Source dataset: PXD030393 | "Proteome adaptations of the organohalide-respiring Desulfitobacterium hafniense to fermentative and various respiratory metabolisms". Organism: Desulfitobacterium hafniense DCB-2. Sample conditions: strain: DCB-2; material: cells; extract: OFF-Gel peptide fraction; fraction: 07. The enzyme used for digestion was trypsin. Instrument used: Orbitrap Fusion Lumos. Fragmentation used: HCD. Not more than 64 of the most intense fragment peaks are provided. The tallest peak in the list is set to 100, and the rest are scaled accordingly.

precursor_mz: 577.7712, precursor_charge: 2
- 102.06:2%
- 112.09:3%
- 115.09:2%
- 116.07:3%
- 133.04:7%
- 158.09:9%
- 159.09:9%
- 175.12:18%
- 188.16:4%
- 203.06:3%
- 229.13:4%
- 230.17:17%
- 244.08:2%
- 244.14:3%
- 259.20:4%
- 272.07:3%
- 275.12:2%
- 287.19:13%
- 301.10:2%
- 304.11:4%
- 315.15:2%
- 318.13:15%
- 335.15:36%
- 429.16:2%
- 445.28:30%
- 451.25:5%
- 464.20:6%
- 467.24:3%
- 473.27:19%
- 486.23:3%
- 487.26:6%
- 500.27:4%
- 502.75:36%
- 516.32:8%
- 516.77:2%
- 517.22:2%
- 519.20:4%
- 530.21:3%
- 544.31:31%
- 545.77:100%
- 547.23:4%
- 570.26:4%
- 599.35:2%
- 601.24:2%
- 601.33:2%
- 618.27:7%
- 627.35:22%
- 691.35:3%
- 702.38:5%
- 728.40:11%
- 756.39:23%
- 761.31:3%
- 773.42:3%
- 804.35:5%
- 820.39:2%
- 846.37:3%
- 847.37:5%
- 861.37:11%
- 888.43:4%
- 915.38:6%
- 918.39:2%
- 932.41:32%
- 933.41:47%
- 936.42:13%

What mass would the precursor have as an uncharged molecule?
By the relation M = (m/z − 1.00728) × 2, M is 1153.528 Da.

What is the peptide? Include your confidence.
(tmt)-GWAM(ox)EC(cam)R, 99%

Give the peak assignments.
y(1) 175.12; y(2) 335.15; y(3) 464.20; b(1) 287.19; b(2) 473.27; b(3) 544.31; b(4) 691.35; b(5) 820.39; y(1)-17 158.09; y(2)-17 318.13; y(4)-64 547.23; y(5)-64 618.27; y(6)-64 804.35; b(4)-64 627.35; b(5)-64 756.39; a(1) 259.20; a(2) 445.28; a(3) 516.32; parent-64^2+ 545.77; Imm-E 102.06; Imm-R-17 112.09; Imm-C(cam) 133.04; Imm-W 159.09; tag ion 230.17

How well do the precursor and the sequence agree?
Computed m/z 577.7678, giving +5.8 ppm error.

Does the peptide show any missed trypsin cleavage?
Zero missed sites.

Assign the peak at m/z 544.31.
m/z 544.31 is b(3): the first 3 residues (GWA), charge 1+.

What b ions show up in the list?
b1, b2, b3, b4 and b5.